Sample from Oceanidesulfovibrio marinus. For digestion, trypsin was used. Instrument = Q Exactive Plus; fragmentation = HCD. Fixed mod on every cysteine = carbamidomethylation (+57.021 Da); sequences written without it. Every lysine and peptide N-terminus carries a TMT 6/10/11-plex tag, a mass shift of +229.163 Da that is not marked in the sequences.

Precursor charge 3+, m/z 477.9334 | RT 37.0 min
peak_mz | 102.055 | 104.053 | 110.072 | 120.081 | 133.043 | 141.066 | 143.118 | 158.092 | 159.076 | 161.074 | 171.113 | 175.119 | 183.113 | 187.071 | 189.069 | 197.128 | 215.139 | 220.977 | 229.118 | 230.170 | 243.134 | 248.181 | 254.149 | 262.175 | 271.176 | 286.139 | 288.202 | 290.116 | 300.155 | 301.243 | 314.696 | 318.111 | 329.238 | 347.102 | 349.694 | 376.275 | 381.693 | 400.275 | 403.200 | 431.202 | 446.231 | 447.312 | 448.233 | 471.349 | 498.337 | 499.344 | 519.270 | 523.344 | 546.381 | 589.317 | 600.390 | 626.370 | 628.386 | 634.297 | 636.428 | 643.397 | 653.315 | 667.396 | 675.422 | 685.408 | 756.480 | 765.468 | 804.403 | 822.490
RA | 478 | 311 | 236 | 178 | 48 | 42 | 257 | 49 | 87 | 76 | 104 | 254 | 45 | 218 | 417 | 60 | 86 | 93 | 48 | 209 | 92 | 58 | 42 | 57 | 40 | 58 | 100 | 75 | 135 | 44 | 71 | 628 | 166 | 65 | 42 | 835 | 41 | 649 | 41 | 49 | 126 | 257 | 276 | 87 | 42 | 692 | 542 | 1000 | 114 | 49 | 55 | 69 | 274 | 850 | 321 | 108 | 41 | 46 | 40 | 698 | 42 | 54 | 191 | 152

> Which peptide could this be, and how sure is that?
VAVEGLDACLR - high

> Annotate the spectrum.
imm(E) 102.055
imm(C(cam)) 133.043
y(1)-NH3+ 158.092
y(1)+ 175.119
tag ion 230.170
y(2)-NH3+ 271.176
internal VEG 286.139
y(2)+ 288.202
internal AVE 300.155
a(1)+ 301.243
b(1)+ 329.238
internal DAC 347.102
b(2)+ 400.275
y(3)-NH3+ 431.202
y(3)+ 448.233
a(3)+ 471.349
b(3)+ 499.344
y(4)+ 519.270
a(4)+ 600.390
b(4)+ 628.386
y(5)+ 634.297
b(5)-H2O+ 667.396
b(5)+ 685.408
y(7)+ 804.403

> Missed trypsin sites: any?
There are none.

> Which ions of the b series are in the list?
b1, b2, b3, b4 and b5.